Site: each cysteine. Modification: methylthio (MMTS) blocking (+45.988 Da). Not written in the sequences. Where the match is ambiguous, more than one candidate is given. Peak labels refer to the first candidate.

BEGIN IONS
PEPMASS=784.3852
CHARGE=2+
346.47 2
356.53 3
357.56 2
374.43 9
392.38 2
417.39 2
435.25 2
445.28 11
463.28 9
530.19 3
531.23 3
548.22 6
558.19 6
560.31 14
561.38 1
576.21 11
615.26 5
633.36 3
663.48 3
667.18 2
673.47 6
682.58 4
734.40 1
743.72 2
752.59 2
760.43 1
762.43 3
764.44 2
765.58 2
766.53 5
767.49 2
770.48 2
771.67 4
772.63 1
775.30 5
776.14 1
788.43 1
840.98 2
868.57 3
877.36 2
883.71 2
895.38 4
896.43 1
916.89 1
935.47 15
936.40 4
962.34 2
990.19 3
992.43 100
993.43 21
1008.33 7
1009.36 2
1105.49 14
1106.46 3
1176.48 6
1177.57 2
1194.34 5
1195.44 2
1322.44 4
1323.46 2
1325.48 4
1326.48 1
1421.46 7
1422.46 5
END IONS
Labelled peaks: 374.43 is y3 | 445.28 is b4-H2O | 463.28 is b4 | 548.22 is a5 | 558.19 is b5-H2O | 560.31 is y4 | 561.38 is y4 isotope | 576.21 is b5 | 615.26 is b6-H2O | 633.36 is b6 | 663.48 is y11 2+ | 673.47 is y5 | 762.43 is b7-H2O | 770.48 is y6-H2O | 775.30 is parent-H2O 2+ | 895.38 is b8 | 896.43 is b8 isotope | 935.47 is y7 | 936.40 is y7 isotope | 992.43 is y8 | 993.43 is y8 isotope | 1008.33 is b9 | 1009.36 is b9 isotope | 1105.49 is y9 | 1106.46 is y9 isotope | 1194.34 is b10 | 1195.44 is b10 isotope | 1322.44 is b11 | 1323.46 is b11 isotope | 1325.48 is y11 | 1326.48 is y11 isotope | 1421.46 is b12 | 1422.46 is b12 isotope
Best hit: ELCAIGFDLWQVK
Confidence: firm, 99%
Competing matches: -
PTMs: only the fixed ones
Elemental formula: C72H110N16O19S2
Theoretical neutral mass: 1566.7575 Da
Precursor error: -1.0 ppm
Matched intensity: 80%
Backbone bonds with an ion: 9 of 12
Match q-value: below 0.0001
Protein's organism: Bemisia tabaci
Precursor neutral mass: 1566.756 Da

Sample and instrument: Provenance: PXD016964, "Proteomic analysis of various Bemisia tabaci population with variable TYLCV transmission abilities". The biological material was derived from Bemisia tabaci. Recorded for this sample: material: whole adult insects; medium: cotton seedlings. Proteolysis was carried out with trypsin. Analysis was carried out on LTQ Orbitrap Velos. The fragment scans are low resolution (about ±0.5 m/z).